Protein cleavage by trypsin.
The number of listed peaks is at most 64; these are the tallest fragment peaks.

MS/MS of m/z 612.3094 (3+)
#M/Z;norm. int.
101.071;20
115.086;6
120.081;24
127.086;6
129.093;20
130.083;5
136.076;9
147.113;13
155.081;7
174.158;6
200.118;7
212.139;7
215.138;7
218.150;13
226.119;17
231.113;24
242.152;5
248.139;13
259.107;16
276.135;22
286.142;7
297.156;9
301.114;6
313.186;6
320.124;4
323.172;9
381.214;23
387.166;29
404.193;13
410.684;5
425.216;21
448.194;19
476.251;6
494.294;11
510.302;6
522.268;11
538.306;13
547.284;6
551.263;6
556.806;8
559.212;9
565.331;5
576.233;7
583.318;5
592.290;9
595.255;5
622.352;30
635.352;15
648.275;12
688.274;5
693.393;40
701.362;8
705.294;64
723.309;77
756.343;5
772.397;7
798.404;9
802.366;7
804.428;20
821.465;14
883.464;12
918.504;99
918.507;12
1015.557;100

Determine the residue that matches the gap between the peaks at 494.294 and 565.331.
The spacing of 71.037 matches alanine (A), whose residue mass is 71.037.

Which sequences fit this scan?
QFQFDGPPPQAGAIYAK [99%]

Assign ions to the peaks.
147.113 (y_1), 218.150 (y_2), 381.214 (y_3), 494.294 (y_4), 565.331 (y_5), 622.352 (y_6), 693.393 (y_7), 918.504 (y_9), 1015.557 (y_10), 556.806 (y_11 2+), 276.135 (b_2), 404.193 (b_3), 551.263 (b_4), 723.309 (b_6), 804.428 (y_8-NH3), 259.107 (b_2-NH3), 387.166 (b_3-NH3), 648.275 (b_5-H2O), 705.294 (b_6-H2O), 101.071 (a_1), 248.139 (a_2), 127.086 (internal GP-CO), 155.081 (internal GP), 226.119 (internal PQ), 242.152 (internal GAI), 297.156 (internal PQA), 313.186 (internal AGAI), 320.124 (internal FDG), 323.172 (internal PPQ), 425.216 (internal PQAGA), 522.268 (internal PPQAGA), 120.081 (F immonium), 136.076 (Y immonium)

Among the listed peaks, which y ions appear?
y1, y2, y3, y4, y5, y6, y7, y9, y10 and y11.

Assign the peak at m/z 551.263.
The ion b_4 accounts for m/z 551.263: the first 4 residues (QFQF), charge 1+.